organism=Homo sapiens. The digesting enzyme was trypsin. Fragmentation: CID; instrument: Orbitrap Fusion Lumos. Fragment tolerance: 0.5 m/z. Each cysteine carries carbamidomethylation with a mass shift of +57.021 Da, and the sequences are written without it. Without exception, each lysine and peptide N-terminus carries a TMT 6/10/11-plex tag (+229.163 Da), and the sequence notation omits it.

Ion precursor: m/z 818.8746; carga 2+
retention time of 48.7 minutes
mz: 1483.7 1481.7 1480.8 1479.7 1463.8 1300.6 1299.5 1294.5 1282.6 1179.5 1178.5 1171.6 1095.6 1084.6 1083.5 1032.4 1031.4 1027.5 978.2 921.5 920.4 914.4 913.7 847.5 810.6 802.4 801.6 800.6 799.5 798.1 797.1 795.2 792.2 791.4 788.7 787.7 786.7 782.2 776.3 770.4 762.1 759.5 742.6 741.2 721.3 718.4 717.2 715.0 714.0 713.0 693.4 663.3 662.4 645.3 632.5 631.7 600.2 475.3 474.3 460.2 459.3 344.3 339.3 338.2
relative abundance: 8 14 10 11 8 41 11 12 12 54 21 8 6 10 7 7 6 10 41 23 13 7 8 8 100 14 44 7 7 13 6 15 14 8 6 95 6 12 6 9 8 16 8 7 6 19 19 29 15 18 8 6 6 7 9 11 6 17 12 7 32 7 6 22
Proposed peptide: NDFNAEYSEYR 99%
Modified residues: only the fixed ones
Chemical formula: C69[13C]4H102N17[15N]O25
Calculated mass: 1635.7368 Da
Error: -1.3 ppm
Matched intensity: 16%
Precursor neutral mass: 1635.735 Da
Peak labels: 338.2 is y(2); 344.3 is b(1); 459.3 is y(7)^2 or b(2); 717.2 is y(5); 791.4 is b(5); 920.4 is b(6); 1031.4 is y(8); 1083.5 is b(7); 1178.5 is y(9); 1282.6 is b(9)-NH3; 1299.5 is b(9)